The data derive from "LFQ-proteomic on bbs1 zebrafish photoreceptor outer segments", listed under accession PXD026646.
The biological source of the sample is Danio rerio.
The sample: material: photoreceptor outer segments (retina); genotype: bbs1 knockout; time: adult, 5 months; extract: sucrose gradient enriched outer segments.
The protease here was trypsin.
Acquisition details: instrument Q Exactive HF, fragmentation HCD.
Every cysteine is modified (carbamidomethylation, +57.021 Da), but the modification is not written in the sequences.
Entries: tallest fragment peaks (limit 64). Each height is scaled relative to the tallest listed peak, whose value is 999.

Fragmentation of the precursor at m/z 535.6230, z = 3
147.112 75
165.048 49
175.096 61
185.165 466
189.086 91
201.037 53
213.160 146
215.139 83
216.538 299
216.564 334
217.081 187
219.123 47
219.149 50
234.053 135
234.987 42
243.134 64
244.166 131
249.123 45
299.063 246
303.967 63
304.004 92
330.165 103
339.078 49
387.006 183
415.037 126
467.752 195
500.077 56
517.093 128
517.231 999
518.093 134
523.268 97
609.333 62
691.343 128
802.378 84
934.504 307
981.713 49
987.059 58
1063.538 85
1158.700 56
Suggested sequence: LVSEIEPEVHEVPK, strong
Modifications: none
Mass error: +0.9 ppm
Share of listed intensity explained: 32%
Bond coverage: 6 of 13
Source protein: RD3 domain-containing protein (wu:fk56e01, A3KNK2)
Residues: 105-118
Precursor neutral mass: 1603.847 Da
Order not fixed by the main ion series: L1-V2, S3-I5, P7-V9, H10-V12
Ions assigned:
m/z 185.165: a2
m/z 934.504: y8
m/z 467.752: y8 2+
m/z 213.160: b2
m/z 244.166: y2
m/z 691.343: internal-PEVHEV
m/z 330.165: internal-SEI
m/z 523.268: y9-H2O 2+
m/z 1063.538: y9
m/z 147.112: y1
m/z 609.333: y5